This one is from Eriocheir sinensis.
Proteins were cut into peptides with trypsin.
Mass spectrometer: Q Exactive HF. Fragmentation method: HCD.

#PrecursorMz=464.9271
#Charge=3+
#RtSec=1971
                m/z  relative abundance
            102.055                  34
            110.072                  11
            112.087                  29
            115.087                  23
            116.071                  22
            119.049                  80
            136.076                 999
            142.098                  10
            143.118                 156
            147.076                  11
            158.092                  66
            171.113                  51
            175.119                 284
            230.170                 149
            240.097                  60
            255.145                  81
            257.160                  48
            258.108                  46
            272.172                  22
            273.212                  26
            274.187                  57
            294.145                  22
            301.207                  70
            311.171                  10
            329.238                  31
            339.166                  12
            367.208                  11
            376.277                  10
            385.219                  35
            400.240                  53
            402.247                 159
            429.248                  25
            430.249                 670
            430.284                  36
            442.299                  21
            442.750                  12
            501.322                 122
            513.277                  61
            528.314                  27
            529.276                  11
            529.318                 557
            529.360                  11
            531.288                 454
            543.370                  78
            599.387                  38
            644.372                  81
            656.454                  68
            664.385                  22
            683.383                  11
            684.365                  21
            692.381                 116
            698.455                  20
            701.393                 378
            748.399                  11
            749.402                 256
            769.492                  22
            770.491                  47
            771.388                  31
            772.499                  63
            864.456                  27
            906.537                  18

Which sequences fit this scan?
[TMT6plex]-AEVYGIEQVR (99%)

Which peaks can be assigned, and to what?
immonium E (102.055), immonium R-NH3 (112.087), immonium Y (136.076), internal GI-CO (143.118), y1-NH3 (158.092), internal GI (171.113), y1 (175.119), whole tag (230.170), internal EQ-H2O (240.097), y2-NH3 (257.160), internal EQ (258.108), a1 (273.212), y2 (274.187), b1 (301.207), y3-NH3 (385.219), y3 (402.247), b2 (430.249), a3 (501.322), y4-H2O (513.277), b3 (529.318), y4 (531.288), y5 (644.372), a4 (664.385), y6-H2O (683.383), y6-NH3 (684.365), b4 (692.381), y6 (701.393), b5 (749.402), y7 (864.456)

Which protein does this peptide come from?
E1 ubiquitin-activating enzyme (M9NPG8), residues 757 to 766.